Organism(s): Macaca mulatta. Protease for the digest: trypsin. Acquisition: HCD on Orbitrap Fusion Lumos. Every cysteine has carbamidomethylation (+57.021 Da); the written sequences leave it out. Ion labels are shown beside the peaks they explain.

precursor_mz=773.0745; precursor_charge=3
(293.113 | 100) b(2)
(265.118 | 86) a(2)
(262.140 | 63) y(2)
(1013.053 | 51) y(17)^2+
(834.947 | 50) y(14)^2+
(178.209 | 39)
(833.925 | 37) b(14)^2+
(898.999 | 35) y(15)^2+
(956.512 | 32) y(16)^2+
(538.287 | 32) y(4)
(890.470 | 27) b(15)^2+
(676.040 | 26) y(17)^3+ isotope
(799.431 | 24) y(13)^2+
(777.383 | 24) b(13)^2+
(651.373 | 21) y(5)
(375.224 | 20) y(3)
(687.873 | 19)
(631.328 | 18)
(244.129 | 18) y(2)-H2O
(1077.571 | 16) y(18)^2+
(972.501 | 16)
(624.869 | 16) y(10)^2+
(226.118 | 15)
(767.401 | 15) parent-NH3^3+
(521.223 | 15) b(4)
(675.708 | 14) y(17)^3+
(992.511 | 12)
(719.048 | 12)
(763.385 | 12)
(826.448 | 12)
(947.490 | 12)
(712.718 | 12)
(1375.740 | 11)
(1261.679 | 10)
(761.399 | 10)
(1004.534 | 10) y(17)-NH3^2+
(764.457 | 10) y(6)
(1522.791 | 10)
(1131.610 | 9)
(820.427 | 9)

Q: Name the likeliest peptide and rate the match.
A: YELDKAFSDRNTLIIYLDK
Estimated confidence: 99%
Other possibilities: -